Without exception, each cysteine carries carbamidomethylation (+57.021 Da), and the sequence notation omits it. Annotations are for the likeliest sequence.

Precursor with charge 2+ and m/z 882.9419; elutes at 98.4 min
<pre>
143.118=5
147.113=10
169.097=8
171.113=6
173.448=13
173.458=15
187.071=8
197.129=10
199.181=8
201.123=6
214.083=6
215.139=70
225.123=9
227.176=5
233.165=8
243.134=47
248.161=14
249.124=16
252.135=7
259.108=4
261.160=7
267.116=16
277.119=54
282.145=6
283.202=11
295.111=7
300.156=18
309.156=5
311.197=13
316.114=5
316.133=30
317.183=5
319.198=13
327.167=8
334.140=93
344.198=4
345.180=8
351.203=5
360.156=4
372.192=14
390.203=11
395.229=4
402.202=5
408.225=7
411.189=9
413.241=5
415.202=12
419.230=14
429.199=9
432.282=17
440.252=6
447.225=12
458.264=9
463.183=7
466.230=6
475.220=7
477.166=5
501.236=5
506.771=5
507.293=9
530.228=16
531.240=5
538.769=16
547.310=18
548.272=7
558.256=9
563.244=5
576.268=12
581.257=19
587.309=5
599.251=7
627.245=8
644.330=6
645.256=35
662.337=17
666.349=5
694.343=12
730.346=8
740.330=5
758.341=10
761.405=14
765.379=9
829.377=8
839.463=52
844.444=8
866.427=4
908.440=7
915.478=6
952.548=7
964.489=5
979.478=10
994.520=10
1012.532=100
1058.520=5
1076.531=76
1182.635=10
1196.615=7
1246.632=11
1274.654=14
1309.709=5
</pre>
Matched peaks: 147.113 is y1, 248.161 is y2, 319.198 is y3, 432.282 is y4, 547.310 is y5, 662.337 is y6, 761.405 is y7, 908.440 is y8, 979.478 is y9, 1076.531 is y10, 538.769 is y10++, 1246.632 is y12, 243.134 is b2, 390.203 is b3, 576.268 is b5, 644.330 is y6-H2O, 844.444 is y8-CH4SO, 915.478 is y9-CH4SO, 1012.532 is y10-CH4SO, 1058.520 is y10-H2O, 506.771 is y10-CH4SO++, 1182.635 is y12-CH4SO, 225.123 is b2-H2O, 372.192 is b3-H2O, 501.236 is b4-H2O, 558.256 is b5-H2O, 215.139 is a2, 548.272 is a5, 282.145 is internal EGL-H2O, 300.156 is internal EGL, 316.133 is internal PAM(+15.99), 334.140 is internal FEG, 415.202 is internal PAM(+15.99)V, 447.225 is internal IFEG, 477.166 is internal M(+15.99)VDD, 530.228 is internal PAM(+15.99)VD, 645.256 is internal PAM(+15.99)VDD
Interpretation: EIFEGLPAM(+15.99)VDDIATK - 99%
Modified residues: oxidation on M9 | Monoisotopic mass: 1763.8652 Da | Error: +2.3 ppm | Share of listed intensity explained: 57% | Backbone bonds with an ion: 14 of 15 | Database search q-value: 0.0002 | From protein: FAD dependent oxidoreductase (fixC, D5REM2) | Protein positions: 376-391 | Taxon: Fusobacterium nucleatum | Measured neutral mass: 1763.869 Da

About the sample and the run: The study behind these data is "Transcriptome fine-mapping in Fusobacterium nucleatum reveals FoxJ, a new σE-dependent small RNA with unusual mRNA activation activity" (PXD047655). Organism: Fusobacterium nucleatum subsp. nucleatum ATCC 23726. Sample conditions: strain: ATCC 23726; material: cells; genome: NZ_CP028109.1. Proteolysis was carried out with trypsin. Peptides were fragmented with HCD and the spectra were recorded on Orbitrap Fusion.